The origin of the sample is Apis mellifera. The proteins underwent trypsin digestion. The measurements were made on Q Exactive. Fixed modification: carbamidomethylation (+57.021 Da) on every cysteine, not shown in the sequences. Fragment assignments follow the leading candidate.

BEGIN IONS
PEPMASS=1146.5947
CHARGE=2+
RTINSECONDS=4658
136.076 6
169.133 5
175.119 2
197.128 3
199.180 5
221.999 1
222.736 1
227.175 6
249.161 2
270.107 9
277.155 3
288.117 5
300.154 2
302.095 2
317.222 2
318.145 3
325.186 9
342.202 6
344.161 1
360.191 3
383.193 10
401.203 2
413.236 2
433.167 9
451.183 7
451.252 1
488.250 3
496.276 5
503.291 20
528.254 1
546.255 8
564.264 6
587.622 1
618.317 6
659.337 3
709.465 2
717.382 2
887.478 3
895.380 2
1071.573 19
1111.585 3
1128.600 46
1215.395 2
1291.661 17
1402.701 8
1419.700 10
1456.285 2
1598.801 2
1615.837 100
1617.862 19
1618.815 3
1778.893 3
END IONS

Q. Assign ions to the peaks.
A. 1615.84 -> y15; 1128.60 -> y11; 503.29 -> y4; 1071.57 -> y10; 1291.66 -> y12; 1419.70 -> y13; 270.11 -> internal-DAT-H2O; 325.19 -> internal-PVQ; 1402.70 -> y13-NH3; 451.18 -> internal-DATY; 342.20 -> b3; 618.32 -> y5; 227.18 -> b2; 136.08 -> Y immonium; 169.13 -> internal-PV-CO; 496.28 -> b5-H2O; 288.12 -> internal-DAT; 199.18 -> a2; 1111.59 -> y11-NH3; 318.15 -> internal-YGP; 488.25 -> internal-YPVQ; 197.13 -> internal-PV; 1778.89 -> y16; 360.19 -> internal-YPV; 659.34 -> b6-H2O; 887.48 -> y8; 1598.80 -> y15-NH3; 300.15 -> internal-IDA; 175.12 -> y1; 413.24 -> b4; 717.38 -> y6; 401.20 -> internal-IDAT

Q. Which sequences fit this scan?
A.
1) IIDATYPVQYGPSGLVDTLNR (secure, 99%)

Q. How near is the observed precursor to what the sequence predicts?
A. The theoretical value, m/z 1146.5972, yields a relative error of -2.1 ppm.

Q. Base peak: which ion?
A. m/z 1615.837 = y15; the last 15 residues (PVQYGPSGLVDTLNR), charge 1+.